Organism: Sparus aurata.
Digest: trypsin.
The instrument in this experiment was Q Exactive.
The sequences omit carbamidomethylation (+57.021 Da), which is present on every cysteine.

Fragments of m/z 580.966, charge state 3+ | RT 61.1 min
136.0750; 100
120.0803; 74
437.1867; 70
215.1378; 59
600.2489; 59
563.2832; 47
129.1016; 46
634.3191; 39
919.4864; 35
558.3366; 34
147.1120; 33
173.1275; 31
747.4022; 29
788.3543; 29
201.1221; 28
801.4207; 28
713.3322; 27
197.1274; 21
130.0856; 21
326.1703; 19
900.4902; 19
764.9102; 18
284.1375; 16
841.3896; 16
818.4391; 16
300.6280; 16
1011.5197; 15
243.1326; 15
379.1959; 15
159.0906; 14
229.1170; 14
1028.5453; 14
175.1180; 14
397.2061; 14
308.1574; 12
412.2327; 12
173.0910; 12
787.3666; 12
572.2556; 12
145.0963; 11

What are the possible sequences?
HGNQYIQVNEPWKK, 99%

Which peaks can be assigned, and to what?
129.1016: y(1)-H2O
130.0856: y(1)-NH3
136.0750: Y immonium
147.1120: y(1)
159.0906: W immonium
284.1375: int. PW
300.6280: b(5)(2+)
412.2327: int. PWK
437.1867: b(4)
558.3366: y(4)
572.2556: a(5)
600.2489: b(5)
713.3322: b(6)
801.4207: y(6)
841.3896: b(7)
900.4902: y(7)
1011.5197: y(8)-NH3
1028.5453: y(8)
Apparently also in the isolation window: EITALAPSTMK/2 at m/z 581.32, with b(2) 243.1326, y(3) 379.1959, y(5) 563.2832, y(6) 634.3191, y(7) 747.4022, y(8) 818.4391, y(9) 919.4864